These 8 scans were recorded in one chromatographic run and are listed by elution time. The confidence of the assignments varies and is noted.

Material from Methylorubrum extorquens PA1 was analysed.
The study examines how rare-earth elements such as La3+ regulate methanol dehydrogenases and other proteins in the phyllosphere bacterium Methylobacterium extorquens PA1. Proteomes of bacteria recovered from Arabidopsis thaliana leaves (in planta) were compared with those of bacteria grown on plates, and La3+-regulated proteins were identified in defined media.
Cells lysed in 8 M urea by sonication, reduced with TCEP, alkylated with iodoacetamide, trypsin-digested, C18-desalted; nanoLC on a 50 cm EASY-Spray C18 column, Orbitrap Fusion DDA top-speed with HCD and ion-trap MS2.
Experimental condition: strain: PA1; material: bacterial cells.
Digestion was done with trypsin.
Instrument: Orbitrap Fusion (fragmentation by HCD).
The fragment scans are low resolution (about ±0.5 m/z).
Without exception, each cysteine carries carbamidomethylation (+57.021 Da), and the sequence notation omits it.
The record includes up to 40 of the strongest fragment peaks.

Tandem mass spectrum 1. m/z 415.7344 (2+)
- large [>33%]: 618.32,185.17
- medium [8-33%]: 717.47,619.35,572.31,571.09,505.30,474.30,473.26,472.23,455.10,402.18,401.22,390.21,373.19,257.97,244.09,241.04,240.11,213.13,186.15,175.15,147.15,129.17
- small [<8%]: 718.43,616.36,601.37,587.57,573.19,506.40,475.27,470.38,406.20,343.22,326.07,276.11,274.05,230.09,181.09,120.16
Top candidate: IVLDNEK, 0.95
Theoretical neutral mass: 829.4545 Da | Explained intensity: 58%
Fragment assignments: 129.17 y1-H2O+, 147.15 y1+, 185.17 a2+, 213.13 b2+, 276.11 y2+, 373.19 y3-NH3+, 390.21 y3+, 505.30 y4+, 506.40 y4+ isotope, 601.37 y5-NH3+, 618.32 y5+, 619.35 y5+ isotope, 717.47 y6+, 718.43 y6+ isotope

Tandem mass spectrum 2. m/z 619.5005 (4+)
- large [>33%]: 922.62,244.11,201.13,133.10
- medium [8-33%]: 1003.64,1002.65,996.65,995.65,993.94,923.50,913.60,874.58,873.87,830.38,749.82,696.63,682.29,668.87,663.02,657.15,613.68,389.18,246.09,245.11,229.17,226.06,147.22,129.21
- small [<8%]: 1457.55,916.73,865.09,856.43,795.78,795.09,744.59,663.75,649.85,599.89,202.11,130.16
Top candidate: not identified

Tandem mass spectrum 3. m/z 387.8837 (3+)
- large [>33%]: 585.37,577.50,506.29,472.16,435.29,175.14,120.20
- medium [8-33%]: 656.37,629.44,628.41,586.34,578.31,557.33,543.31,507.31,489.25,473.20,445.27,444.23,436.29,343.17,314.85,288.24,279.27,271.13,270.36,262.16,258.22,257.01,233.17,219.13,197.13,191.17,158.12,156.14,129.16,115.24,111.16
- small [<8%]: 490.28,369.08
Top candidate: GREEIAAFLR, 0.98
Theoretical neutral mass: 1160.6302 Da | Explained intensity: 68%
Fragment assignments: 120.20 imm. F, 158.12 y1-NH3+, 175.14 y1+, 197.13 b2-NH3+, 288.24 y2+, 343.17 b3+, 369.08 y9+++, 435.29 y3+, 436.29 y3+ isotope, 444.23 a4+, 472.16 b4+, 473.20 b4+ isotope, 506.29 y4+, 507.31 y4+ isotope, 577.50 y5+, 578.31 y5+ isotope, 585.37 b5+, 586.34 b5+ isotope, 656.37 b6+

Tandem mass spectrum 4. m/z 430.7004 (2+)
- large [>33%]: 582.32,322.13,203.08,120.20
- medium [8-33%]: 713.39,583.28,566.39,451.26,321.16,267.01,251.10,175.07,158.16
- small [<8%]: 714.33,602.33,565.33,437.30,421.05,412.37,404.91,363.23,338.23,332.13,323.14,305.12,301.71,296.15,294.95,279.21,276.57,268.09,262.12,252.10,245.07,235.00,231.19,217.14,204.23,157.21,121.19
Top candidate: no reliable match

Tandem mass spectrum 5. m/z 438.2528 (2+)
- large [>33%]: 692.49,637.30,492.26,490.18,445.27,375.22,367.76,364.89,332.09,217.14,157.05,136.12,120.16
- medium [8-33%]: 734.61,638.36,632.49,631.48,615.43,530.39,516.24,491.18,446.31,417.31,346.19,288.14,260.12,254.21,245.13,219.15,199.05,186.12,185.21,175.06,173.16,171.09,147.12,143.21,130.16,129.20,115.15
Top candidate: FPTLELR, 0.95
Theoretical neutral mass: 874.4913 Da | Explained intensity: 24%
Fragment assignments: 157.05 y1-H2O+, 175.06 y1+, 217.14 a2+, 245.13 b2+, 288.14 y2+, 346.19 b3+, 364.89 y6++, 417.31 y3+, 530.39 y4+, 631.48 y5+, 632.49 y5+ isotope

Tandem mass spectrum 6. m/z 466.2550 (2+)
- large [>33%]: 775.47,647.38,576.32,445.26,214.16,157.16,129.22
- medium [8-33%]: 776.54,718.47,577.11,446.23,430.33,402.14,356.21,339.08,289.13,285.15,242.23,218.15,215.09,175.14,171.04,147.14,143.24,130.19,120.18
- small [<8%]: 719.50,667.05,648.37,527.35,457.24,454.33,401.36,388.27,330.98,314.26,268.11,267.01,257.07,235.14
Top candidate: unidentified

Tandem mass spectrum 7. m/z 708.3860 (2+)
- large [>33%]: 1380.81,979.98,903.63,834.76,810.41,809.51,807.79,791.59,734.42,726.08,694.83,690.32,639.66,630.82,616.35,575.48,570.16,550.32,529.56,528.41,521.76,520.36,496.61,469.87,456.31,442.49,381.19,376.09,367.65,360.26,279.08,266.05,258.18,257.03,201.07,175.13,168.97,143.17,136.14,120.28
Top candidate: no reliable match

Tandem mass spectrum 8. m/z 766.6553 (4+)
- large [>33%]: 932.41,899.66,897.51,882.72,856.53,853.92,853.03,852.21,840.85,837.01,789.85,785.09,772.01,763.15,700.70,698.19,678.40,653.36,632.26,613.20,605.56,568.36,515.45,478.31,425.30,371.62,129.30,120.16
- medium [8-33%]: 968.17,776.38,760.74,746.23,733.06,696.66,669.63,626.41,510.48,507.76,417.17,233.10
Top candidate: unassigned